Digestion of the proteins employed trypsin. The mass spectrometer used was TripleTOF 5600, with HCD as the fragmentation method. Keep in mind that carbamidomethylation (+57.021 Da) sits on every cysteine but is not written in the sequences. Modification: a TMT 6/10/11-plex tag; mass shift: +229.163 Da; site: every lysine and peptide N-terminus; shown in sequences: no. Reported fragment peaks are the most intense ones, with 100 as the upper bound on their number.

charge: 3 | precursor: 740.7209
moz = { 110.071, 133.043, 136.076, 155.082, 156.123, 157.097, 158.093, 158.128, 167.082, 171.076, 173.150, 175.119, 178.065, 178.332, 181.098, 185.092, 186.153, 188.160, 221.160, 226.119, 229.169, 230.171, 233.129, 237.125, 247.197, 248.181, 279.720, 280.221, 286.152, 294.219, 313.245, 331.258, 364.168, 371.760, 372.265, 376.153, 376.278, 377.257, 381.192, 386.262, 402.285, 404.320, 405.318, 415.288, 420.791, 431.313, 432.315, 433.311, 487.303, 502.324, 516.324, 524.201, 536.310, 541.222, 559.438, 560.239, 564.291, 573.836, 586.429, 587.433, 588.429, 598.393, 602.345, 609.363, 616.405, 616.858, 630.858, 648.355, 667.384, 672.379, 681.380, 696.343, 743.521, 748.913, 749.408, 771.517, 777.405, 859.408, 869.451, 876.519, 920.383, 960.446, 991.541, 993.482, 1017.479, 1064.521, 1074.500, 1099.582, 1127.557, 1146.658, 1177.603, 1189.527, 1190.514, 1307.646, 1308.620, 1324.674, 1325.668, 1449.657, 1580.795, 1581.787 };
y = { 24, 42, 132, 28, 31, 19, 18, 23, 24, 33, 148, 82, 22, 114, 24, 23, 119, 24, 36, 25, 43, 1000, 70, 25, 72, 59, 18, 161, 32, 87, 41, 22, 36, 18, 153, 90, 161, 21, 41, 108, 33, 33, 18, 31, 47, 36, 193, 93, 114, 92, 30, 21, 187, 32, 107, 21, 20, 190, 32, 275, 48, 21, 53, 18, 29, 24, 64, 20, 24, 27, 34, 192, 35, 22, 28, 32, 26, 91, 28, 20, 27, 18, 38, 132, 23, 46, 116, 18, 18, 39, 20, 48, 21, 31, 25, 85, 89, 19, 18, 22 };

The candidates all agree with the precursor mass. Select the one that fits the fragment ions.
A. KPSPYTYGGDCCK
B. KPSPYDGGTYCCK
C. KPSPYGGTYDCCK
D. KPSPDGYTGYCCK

Chosen: B (KPSPYDGGTYCCK). How many b and y ions match? 10 for A, 19 for B, 10 for C and 12 for D.

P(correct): 99%
Explained peaks:
y1 376.28
y2 536.31
y3 696.34
y4 859.41
y5 960.45
y6 1017.48
y7 1074.50
y8 1189.53
y10 1449.66
b1 587.43
b1^2+ 294.22
b3 771.52
b3^2+ 386.26
b5^2+ 516.32
b6 1146.66
b6^2+ 573.84
b7^2+ 602.35
b8^2+ 630.86
b9^2+ 681.38
b3-H2O^2+ 377.26
b9-H2O^2+ 672.38
a1 559.44
a3 743.52
int PYD 376.15
int PSPYD 560.24
imm C(cam) 133.04
imm Y 136.08
tag ion 230.17